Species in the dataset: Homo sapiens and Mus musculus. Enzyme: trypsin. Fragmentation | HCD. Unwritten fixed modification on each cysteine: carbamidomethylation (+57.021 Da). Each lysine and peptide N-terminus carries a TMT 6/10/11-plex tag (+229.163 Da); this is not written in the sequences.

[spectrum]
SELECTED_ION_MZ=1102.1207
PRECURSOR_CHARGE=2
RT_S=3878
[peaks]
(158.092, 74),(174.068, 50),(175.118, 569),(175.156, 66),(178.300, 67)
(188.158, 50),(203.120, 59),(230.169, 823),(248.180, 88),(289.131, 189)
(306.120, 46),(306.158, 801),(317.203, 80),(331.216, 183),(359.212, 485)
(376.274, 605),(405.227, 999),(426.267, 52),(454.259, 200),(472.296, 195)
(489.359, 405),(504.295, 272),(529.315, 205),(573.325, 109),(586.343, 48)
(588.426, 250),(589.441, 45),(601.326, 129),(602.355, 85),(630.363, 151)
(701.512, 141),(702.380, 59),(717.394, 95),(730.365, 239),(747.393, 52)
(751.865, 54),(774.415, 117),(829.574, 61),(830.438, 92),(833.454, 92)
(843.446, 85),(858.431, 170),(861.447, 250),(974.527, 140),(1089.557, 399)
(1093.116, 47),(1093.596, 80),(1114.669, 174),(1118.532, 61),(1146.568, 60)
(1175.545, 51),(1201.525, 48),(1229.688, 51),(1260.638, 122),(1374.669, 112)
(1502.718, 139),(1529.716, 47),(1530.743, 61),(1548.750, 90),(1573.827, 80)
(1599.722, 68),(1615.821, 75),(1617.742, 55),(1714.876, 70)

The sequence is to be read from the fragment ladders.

Neutral precursor mass: 2202.227 Da, from m/z 1102.1207 at charge 2+.

y series, read from the C-terminus, starting from water plus a proton (19.018):
y1 376.274: +357.256 = K(+229.16)
y2 489.359: +113.085 = L/I
y3 588.426: +99.067 = V
y4 701.512: +113.086 = L/I
y5 829.574: +128.062 = Q
y? 1114.669: +285.095 = a gap, left open
y? 1229.688: +115.019 = D
Between the last y ion and the whole peptide (MH+): 973.55 = a gap, left open

b series (read from the N-terminus; start 1.007, a proton):
b1 359.212: +358.205 = E with the terminal +229.16
b2 472.296: +113.084 = L/I
b3 529.315: +57.019 = G
b4 630.363: +101.048 = T
b5 717.394: +87.031 = S
b6 774.415: +57.021 = G
b7 861.447: +87.032 = S
b8 974.527: +113.080 = L/I
b9 1089.557: +115.030 = D
b10 1146.568: +57.011 = G
b12 1374.669: +228.101 = possibly D + L/I, or E + V, or M + P, or N + N
b13 1502.718: +128.049 = Q
b14 1615.821: +113.103 = L/I
b15 1714.876: +99.055 = V
Last b ion to MH+ minus water: 470.35 = possibly K(+229.16) + L/I

Reading, N- to C-terminus: ELGTSGSLDG(228.101 Da)QLVLK (unresolved stretches are given as masses). I and L are not distinguished.

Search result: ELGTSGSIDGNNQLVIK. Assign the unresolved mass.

228.101 = NN (calculated 228.086)
The peptide's calculated mass is 2202.226 Da.

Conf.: very strong, 99%
Assigned peaks: intact tag at 230.17, a1 at 331.22, b1 at 359.21, y1 at 376.27, b2 at 472.30, y2 at 489.36, b3 at 529.32, y3 at 588.43, b4 at 630.36, y4 at 701.51, b5 at 717.39, b6 at 774.42, y5 at 829.57, a7 at 833.45, b7-H2O at 843.45, b7 at 861.45, b8 at 974.53, b9 at 1089.56, prec-H2O 2+ at 1093.12, prec-NH3 2+ at 1093.60, y8 at 1114.67, b10 at 1146.57, y9 at 1229.69, b11 at 1260.64, b12 at 1374.67, b13 at 1502.72, b14 at 1615.82, b15 at 1714.88